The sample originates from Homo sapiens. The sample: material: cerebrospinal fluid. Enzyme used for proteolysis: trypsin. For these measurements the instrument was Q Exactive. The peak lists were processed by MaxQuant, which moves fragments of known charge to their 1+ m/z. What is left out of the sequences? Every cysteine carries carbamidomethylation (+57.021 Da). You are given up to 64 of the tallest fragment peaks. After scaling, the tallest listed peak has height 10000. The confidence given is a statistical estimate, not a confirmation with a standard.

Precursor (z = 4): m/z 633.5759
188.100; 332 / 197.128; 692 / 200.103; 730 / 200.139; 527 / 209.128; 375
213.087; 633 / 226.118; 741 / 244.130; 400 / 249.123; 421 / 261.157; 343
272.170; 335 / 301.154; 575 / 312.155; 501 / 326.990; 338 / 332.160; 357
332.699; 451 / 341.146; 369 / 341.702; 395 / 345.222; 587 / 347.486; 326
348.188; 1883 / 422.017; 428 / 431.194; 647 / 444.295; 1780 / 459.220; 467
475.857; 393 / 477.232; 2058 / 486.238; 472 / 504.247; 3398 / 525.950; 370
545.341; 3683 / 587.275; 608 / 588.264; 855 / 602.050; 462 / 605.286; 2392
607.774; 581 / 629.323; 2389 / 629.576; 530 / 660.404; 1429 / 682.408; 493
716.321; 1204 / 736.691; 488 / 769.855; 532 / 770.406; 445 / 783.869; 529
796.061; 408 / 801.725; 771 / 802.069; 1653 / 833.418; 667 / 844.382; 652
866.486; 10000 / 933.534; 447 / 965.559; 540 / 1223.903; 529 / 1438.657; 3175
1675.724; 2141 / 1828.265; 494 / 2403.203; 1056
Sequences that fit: {"KPVD[-18.0106]EYKDCHLAQVPSHTVVAR": "very low", "KPVDEYKD[-18.0106]CHLAQVPSHTVVAR": "very low", "KPVDE[-18.0106]YKDCHLAQVPSHTVVAR": "very low"}
Labelled peaks (first sequence): 866.486 y8; 545.341 y5; 1438.657 b12; 629.323 precursor-NH3⁴⁺; 444.295 y4; 2403.203 y21; 801.725 y21³⁺; 200.103 int. AQ; 197.128 int. PV; 833.418 b14²⁺; 345.222 y3; 965.559 y9; 629.576 precursor-NH3⁴⁺ M+1; 783.869 b13²⁺; 682.408 y6; 332.699 y6-H2O²⁺; 244.130 int. KD; 341.702 y6²⁺; 209.128 b2-NH3